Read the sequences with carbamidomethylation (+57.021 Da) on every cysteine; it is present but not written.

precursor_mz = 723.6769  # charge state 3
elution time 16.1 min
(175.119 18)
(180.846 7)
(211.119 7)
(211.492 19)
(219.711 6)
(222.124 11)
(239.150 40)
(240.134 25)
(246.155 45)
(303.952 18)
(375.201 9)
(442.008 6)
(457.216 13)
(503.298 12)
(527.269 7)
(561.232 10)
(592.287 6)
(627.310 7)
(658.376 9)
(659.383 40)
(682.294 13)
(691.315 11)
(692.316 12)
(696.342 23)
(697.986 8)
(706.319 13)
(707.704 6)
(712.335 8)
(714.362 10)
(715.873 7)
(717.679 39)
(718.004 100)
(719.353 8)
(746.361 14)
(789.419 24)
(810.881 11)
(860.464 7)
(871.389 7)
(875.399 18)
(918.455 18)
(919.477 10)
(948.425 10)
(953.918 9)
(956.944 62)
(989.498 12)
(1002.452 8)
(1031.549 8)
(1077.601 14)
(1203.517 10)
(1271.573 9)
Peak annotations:
ion	m/z
y1	175.119
b2-H2O	239.150
b2-NH3	240.134
y2	246.155
y3	375.201
y4	503.298
b9-NH3++	561.232
y11++	627.310
b11-NH3++	682.294
precursor-H2O+++	717.679
precursor-NH3+++	718.004
y13++	746.361
y7	789.419
y14++	810.881
y15++	875.399
y8	918.455
y16-NH3++	948.425
b16-NH3++	953.918
y16++	956.944
y9	1031.549
Best match: QKYEETHAELEASQKEAR plus a sodium ion in place of a proton (+21.982 Da), site not determined
Conf.: fairly high, 90%

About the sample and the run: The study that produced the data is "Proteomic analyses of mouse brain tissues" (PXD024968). This one is from Mus musculus. Protease: trypsin. Run on Q Exactive HF, fragmented with HCD.